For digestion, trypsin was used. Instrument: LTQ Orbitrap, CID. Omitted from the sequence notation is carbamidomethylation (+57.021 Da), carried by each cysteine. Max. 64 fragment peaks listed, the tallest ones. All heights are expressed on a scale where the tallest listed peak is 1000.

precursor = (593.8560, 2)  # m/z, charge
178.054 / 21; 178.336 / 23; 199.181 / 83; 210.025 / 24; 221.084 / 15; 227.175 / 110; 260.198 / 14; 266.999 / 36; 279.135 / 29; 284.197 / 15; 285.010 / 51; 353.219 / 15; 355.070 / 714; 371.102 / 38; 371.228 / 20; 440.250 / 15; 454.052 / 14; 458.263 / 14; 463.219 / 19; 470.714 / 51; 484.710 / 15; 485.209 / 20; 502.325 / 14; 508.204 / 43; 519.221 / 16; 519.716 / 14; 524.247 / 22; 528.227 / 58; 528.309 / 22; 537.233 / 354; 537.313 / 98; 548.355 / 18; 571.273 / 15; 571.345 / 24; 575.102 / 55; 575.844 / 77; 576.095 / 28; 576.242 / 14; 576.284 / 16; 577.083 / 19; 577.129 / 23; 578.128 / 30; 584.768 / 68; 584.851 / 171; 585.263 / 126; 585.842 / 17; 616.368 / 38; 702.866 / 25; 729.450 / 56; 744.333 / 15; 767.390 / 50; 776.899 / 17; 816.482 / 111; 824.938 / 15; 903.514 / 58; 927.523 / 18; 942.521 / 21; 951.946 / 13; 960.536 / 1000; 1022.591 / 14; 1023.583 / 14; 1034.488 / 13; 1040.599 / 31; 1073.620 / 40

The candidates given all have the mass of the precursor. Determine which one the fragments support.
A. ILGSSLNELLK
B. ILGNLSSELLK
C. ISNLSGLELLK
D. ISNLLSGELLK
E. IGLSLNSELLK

Candidate A. b and y ions matched in the spectrum: 16 for A, 10 for B, 6 for C, 6 for D and 10 for E.

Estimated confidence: 0.99
Matched peaks:
260.198 → y(2)
502.325 → y(4)
616.368 → y(5)
729.450 → y(6)
816.482 → y(7)
903.514 → y(8)
960.536 → y(9)
1073.620 → y(10)
537.313 → y(10)²⁺
227.175 → b(2)
284.197 → b(3)
371.228 → b(4)
458.263 → b(5)
571.345 → b(6)
927.523 → b(9)
1040.599 → b(10)
942.521 → y(9)-H2O
528.309 → y(10)-H2O²⁺
353.219 → b(4)-H2O
440.250 → b(5)-H2O
1022.591 → b(10)-H2O
199.181 → a(2)
584.851 → p-H2O²⁺